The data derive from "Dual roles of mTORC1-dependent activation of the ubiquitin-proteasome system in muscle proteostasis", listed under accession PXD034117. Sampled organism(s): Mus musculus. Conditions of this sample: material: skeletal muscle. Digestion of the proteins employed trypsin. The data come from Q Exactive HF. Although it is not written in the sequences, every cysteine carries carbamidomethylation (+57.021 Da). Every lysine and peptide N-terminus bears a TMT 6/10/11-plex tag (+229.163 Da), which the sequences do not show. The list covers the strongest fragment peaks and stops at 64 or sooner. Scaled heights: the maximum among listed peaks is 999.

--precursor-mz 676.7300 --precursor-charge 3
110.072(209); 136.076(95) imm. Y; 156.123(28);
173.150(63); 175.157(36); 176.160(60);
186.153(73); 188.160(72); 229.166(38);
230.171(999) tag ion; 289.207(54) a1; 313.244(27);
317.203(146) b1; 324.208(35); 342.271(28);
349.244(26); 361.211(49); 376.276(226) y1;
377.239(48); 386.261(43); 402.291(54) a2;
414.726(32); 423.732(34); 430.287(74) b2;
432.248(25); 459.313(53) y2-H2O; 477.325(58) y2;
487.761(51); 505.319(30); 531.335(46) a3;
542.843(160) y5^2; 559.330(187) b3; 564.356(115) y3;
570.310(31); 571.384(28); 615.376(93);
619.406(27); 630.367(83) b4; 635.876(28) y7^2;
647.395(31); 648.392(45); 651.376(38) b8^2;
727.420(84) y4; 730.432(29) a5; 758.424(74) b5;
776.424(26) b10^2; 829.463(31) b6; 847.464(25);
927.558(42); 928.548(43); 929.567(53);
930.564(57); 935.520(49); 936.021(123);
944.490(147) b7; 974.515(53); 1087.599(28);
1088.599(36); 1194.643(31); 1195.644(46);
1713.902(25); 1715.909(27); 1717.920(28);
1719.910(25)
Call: SLEAQADKYSTK
Match probability: 0.99
Modified residues: only the fixed ones
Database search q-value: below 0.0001
Species: Mus musculus
Measured neutral mass: 2027.168 Da
Order not fixed by the main ion series: none